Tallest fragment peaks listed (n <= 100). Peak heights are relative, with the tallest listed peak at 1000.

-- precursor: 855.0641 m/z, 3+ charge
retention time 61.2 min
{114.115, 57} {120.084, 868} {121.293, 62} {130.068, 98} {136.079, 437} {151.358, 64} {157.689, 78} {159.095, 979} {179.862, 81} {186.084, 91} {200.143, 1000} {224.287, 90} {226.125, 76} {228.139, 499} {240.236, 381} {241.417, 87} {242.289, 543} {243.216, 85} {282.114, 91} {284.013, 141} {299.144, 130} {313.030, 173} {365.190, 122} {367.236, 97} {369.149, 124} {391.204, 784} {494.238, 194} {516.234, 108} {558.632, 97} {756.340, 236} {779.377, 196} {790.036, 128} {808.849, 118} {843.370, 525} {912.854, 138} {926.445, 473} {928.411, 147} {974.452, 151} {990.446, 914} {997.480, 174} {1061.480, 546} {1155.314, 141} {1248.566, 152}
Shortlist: {"HKTLSETDEKFWAFSFDEM(+15.99)AK": "low, 45%", "GYDNRAYGQQYWGQPGNRGGYR": "very low, 5%"}
More than one peptide fits the precursor and some of the fragments.
Precursor neutral mass: 2562.170 Da
Matched peaks (first sequence): 120.084 = imm(F), 365.190 = y3, 843.370 = y7, 1061.480 = y9

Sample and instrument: The sample under study is from Homo sapiens. The peptides come from proteins digested with trypsin. Fragmentation: HCD.